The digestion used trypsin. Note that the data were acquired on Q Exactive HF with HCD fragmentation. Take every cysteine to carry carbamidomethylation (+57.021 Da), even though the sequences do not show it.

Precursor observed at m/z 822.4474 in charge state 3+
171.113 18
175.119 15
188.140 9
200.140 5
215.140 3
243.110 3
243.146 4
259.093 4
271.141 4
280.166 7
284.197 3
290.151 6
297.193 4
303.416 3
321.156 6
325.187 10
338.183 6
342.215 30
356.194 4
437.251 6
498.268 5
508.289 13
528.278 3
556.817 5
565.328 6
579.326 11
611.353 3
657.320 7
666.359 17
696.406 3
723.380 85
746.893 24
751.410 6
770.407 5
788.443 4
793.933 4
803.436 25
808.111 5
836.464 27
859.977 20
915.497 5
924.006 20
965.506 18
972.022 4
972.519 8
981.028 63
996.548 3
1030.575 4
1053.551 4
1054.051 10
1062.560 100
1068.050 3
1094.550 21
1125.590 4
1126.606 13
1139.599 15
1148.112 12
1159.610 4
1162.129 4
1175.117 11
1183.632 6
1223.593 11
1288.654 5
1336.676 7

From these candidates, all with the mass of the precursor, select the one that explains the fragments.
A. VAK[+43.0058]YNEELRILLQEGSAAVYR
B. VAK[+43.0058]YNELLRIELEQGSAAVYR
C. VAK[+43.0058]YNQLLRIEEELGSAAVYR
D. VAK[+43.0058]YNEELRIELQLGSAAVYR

C, namely VAK[+43.0058]YNQLLRIEEELGSAAVYR. Matched b and y ion counts: 14 for A, 14 for B, 23 for C and 16 for D.

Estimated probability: 90%
Peak identities: b2 = 171.113, y1 = 175.119, int. NQ = 243.110, int. AK[+43.0058] = 243.146, int. EE = 259.093, y2-NH3 = 321.156, b3-NH3 = 325.187, y2 = 338.183, b3 = 342.215, int. NQL = 356.194, y3 = 437.251, y4 = 508.289, int. RIEE = 528.278, b9-NH3^2 = 556.817, b9^2 = 565.328, y5 = 579.326, y6 = 666.359, y7 = 723.380, y13^2 = 746.893, y14^2 = 803.436, y8 = 836.464, y15^2 = 859.977, y16-NH3^2 = 915.497, y16^2 = 924.006, y9 = 965.506, y17-H2O^2 = 972.022, y17-NH3^2 = 972.519, y17^2 = 981.028, y18-H2O^2 = 1053.551, y18-NH3^2 = 1054.051, y18^2 = 1062.560, y10 = 1094.550, y19-NH3^2 = 1139.599, y19^2 = 1148.112, y20-NH3^2 = 1175.117, y20^2 = 1183.632, y11 = 1223.593, y12 = 1336.676